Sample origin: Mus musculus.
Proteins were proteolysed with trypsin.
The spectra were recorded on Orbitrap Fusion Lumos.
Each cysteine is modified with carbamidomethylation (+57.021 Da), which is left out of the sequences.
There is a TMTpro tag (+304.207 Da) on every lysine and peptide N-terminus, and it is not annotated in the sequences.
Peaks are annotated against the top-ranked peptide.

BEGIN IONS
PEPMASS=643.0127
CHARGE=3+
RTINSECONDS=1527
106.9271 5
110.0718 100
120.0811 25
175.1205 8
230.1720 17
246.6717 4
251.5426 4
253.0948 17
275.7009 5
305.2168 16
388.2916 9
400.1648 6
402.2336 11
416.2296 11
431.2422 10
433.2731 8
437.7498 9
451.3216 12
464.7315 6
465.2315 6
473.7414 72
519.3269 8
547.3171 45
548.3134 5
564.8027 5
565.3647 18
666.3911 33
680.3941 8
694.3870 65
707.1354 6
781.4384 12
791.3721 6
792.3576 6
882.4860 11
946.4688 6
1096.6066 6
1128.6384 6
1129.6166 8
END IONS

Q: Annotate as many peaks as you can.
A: 451.32 [y1 +K], 565.36 [y2 +N], 680.39 [y3 +D], 781.44 [y4 +T], 882.49 [y5 +T], 433.27 [b2 +GA], 547.32 [b3 +N], 694.39 [b4 +F], 416.23 [b5^2 +H], 946.47 [b6 +D], 473.74 [b6^2], 464.73 [b6-18^2], 465.23 [b6-17^2], 519.33 [a3], 666.39 [a4], 253.09 [int. HD], 400.16 [int. FHD], 110.07 [imm H], 120.08 [imm F], 305.22 [intact tag]

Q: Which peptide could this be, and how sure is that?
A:
- GANFHDVTTDNK, probability 99%

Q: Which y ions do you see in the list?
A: y1, y2, y3, y4 and y5.

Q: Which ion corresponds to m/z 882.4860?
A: You are looking at y5 at m/z 882.4860, which corresponds to the last 5 residues (TTDNK), charge 1+.

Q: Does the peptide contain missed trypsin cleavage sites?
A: Missed sites: 0.

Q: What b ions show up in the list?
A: b2, b3, b4, b5 and b6.